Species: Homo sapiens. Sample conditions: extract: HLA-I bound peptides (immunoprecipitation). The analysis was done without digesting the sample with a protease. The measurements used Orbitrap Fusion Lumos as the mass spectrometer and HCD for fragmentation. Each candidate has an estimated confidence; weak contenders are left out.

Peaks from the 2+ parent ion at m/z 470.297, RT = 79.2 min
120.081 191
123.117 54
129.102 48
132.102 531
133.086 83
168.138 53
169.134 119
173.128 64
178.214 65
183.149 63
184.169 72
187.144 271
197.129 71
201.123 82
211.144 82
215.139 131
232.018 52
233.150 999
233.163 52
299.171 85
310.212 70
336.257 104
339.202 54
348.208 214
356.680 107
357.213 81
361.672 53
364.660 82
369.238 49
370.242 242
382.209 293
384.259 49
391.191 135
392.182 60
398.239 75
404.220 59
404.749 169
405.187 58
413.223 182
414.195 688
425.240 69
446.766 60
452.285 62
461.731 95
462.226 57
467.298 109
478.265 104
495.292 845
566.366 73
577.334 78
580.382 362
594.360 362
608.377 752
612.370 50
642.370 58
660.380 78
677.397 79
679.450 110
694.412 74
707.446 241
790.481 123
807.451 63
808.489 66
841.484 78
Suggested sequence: IPVGQIVTI
Est. probability: 98%
Formula: C44H78N10O12
Theoretical neutral mass: 938.5801 Da
Explained intensity: 58%
Source protein: E3 ubiquitin-protein ligase listerin (LTN1, O94822)
Taxon: Homo sapiens
Precursor neutral mass: 938.579 Da
Fragment ions:
m/z 233.150: y2+
m/z 495.292: b5+
m/z 608.377: b6+
m/z 132.102: y1+
m/z 580.382: a6+
m/z 594.360: int. PVGQIV
m/z 382.209: int. PVGQ
m/z 707.446: b7+
m/z 215.139: y2-H2O+
m/z 790.481: b8-H2O+
m/z 169.134: int. PV-CO
m/z 679.450: a7+
m/z 467.298: a5+
m/z 478.265: b5-NH3+
m/z 299.171: int. GQI
m/z 211.144: b2+
m/z 201.123: int. VT
m/z 398.239: int. VGQI
m/z 197.129: int. PV
m/z 310.212: b3+
m/z 808.489: b8+
m/z 173.128: int. VT-CO
m/z 183.149: a2+
m/z 612.370: y6-H2O+